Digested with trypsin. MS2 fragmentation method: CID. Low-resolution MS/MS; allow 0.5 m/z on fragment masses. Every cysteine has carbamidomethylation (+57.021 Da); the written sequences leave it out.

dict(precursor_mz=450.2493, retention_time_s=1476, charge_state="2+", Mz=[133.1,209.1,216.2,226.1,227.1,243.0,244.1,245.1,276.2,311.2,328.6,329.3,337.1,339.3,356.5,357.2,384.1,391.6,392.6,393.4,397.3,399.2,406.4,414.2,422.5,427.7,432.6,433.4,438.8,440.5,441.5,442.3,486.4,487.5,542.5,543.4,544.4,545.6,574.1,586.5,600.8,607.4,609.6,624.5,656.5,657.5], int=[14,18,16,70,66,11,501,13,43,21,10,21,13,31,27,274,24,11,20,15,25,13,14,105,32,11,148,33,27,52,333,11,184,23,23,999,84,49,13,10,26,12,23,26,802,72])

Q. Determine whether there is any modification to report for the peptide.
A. No modification to report.

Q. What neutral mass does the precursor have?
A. Neutral mass: 898.484 Da; formula: (m/z − 1.00728) × 2.

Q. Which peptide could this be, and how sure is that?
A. DQIGPITR (confidence 99%)

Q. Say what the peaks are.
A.
226.1: b(2)-H2O+
244.1: b(2)+
276.2: y(2)+
339.3: b(3)-H2O+
357.2: b(3)+
397.3: b(4)-NH3+
414.2: b(4)+
441.5: parent-H2O++
486.4: y(4)+
487.5: y(4)+ isotope
543.4: y(5)+
544.4: y(5)+ isotope
624.5: b(6)+
656.5: y(6)+
657.5: y(6)+ isotope